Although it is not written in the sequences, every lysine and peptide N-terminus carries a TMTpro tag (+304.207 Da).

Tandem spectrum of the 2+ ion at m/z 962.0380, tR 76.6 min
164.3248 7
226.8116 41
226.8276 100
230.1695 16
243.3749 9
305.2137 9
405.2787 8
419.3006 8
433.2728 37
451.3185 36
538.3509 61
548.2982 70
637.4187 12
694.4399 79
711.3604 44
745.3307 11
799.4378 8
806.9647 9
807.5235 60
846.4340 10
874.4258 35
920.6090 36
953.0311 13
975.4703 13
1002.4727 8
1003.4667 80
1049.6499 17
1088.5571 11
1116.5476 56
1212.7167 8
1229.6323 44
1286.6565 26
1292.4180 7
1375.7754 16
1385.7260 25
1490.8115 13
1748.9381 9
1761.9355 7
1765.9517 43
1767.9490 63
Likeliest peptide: QDYYEILGVSK (prob. 99%)
Modified residues: only the fixed ones
Theoretical neutral mass: 1922.0646 Da
Error: -1.7 ppm
Backbone bonds with an ion: 10 of 10
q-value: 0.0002
Precursor neutral mass: 1922.061 Da
Peak identities: 305.2137 [whole tag], 405.2787 [a1], 433.2728 [b1], 451.3185 [y1], 538.3509 [y2], 548.2982 [b2], 637.4187 [y3], 694.4399 [y4], 711.3604 [b3], 807.5235 [y5], 846.4340 [a4], 874.4258 [b4], 920.6090 [y6], 953.0311 [precursor-H2O++], 975.4703 [a5], 1003.4667 [b5], 1049.6499 [y7], 1088.5571 [a6], 1116.5476 [b6], 1212.7167 [y8], 1229.6323 [b7], 1286.6565 [b8], 1375.7754 [y9], 1385.7260 [b9], 1490.8115 [y10]

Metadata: Enzyme: trypsin. Instrument for these spectra: Orbitrap Fusion Lumos.